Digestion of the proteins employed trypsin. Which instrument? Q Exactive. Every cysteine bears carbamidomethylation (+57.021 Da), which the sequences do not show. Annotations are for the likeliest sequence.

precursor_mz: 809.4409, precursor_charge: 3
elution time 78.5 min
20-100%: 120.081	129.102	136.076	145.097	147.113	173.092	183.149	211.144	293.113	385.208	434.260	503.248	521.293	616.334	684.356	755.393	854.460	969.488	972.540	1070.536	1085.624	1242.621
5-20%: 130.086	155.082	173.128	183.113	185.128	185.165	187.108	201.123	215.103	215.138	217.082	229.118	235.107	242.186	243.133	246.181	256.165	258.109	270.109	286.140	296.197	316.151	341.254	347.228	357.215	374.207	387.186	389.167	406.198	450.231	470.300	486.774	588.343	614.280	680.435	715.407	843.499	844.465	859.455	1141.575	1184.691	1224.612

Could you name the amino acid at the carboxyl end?
Lysine (K).

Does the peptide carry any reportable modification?
None.

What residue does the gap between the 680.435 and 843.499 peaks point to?
Gap of 163.064 observed, consistent with residue mass 163.063 for tyrosine (Y).

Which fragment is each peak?
y1-H2O	129.102
y1-NH3	130.086
imm. Y	136.076
internal TA-CO	145.097
y1	147.113
internal TA-H2O	155.082
internal TA	173.092
internal VT-CO	173.128
internal VT-H2O	183.113
internal PL-CO	183.149
internal DV-CO	187.108
internal VT	201.123
internal PL	211.144
internal DV	215.103
internal EL-CO	215.138
internal TD	217.082
internal VE	229.118
internal AY	235.107
b2	242.186
internal EL	243.133
y2	246.181
internal DVA	286.140
internal YE	293.113
internal TDV	316.151
b3	341.254
y3	347.228
internal KVE	357.215
internal PLY	374.207
internal ATDV	387.186
internal TATD	389.167
internal LYE	406.198
y4	434.260
b4	470.300
b8²⁺	486.774
internal EPLY	503.248
y5	521.293
internal PLYEL	616.334
b6	680.435
y6	684.356
internal PLYELV	715.407
y7	755.393
b7	843.499
y8	854.460
y9	969.488
b8	972.540
y10	1070.536
b9	1085.624
y11	1141.575
b10	1184.691
y12-H2O	1224.612
y12	1242.621

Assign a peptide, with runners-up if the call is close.
IKVEPLYELVTATDVAYSSTVK
Est. probability: 99%